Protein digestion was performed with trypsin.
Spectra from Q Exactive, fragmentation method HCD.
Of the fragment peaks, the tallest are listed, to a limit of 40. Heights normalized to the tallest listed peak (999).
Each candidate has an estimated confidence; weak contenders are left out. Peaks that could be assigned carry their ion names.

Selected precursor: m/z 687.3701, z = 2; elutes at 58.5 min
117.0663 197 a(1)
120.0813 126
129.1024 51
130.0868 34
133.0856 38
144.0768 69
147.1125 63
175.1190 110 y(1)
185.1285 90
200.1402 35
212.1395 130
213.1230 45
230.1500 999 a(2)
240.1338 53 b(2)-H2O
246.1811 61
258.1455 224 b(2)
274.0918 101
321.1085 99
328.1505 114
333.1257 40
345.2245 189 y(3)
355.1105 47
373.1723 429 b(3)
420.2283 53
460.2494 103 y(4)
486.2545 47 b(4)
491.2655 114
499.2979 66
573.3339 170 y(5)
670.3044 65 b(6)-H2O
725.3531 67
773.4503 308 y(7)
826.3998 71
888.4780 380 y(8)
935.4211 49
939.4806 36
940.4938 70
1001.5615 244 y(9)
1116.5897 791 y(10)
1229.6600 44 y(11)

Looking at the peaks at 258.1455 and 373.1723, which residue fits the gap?
A residue mass of 115.0269, that of aspartate (D), matches the observed gap of 115.0268.

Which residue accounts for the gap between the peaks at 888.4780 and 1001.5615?
Between the peaks lies a gap of 113.0835, matching leucine or isoleucine (L/I), for which the residue mass is 113.0841.

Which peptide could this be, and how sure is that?
  [+57.0215]-SLDLDSIIDAVR (very likely, 85%)
  anything else (long shot, 15%)

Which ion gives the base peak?
m/z 230.1500: a(2), the first 2 residues (SL), charge 1+, minus CO.

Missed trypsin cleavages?
No, none.